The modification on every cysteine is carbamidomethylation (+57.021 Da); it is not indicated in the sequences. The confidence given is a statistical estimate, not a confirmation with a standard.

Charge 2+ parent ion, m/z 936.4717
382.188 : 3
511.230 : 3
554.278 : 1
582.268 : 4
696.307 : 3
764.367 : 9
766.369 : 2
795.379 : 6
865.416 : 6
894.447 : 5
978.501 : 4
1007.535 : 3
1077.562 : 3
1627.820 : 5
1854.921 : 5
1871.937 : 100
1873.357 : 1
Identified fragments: 382.188 = b3 | 511.230 = b4 | 582.268 = b5 | 696.307 = b6 | 764.367 = y8 | 795.379 = b7 | 865.416 = y9 | 894.447 = b8 | 978.501 = y10 | 1007.535 = b9 | 1077.562 = y11 | 1627.820 = y16 | 1871.937 = parent
Proposed peptide: MLHEANVVITPGSGFGSR
Assignment confidence: 99%
Elemental formula: C81H130N24O25S; Calculated mass: 1870.9360 Da; From protein: LL-diaminopimelate aminotransferase (Amuc_1185, B2URC5); Taxon: Akkermansia muciniphila; Precursor neutral mass: 1870.929 Da; Residues whose order the peaks leave open: M1-L2, P11-R18

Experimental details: The biological material was derived from Akkermansia muciniphila ATCC BAA-835. Experimental condition: strain: ATCC BAA-835; treatment: monoculture; medium: BHI base medium; material: cell pellet; time: 24 h. Protease: trypsin. MS/MS acquired on timsTOF Pro.